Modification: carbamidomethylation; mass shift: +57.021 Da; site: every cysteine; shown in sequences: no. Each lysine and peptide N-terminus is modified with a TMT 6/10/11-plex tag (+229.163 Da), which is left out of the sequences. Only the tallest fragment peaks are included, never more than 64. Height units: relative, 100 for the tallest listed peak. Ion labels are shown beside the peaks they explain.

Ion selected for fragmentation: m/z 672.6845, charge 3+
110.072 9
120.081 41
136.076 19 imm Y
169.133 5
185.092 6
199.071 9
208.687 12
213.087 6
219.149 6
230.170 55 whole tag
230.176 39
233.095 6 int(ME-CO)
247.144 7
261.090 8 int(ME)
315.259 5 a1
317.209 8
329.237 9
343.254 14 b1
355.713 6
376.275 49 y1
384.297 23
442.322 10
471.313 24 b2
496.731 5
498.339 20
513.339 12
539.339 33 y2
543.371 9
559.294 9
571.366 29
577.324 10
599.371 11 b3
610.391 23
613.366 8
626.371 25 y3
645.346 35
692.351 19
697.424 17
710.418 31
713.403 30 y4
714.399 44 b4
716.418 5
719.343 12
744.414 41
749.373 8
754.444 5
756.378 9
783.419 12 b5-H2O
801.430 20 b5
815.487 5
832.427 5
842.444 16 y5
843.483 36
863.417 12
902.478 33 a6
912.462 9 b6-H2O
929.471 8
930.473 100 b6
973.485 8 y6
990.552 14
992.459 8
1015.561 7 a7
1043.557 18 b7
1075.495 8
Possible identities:
  LQQDSEIMESSYK	99%
Explained intensity: 48%; Species: Homo sapiens; Measured neutral mass: 2015.032 Da; Order not shown by the fragments: none

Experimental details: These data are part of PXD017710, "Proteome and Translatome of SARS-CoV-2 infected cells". organism=Homo sapiens. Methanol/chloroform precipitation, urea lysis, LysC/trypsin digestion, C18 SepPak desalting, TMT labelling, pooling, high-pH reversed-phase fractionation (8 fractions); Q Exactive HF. Digestion protease: trypsin. The mass spectrometer used was Q Exactive HF, with HCD as the fragmentation method.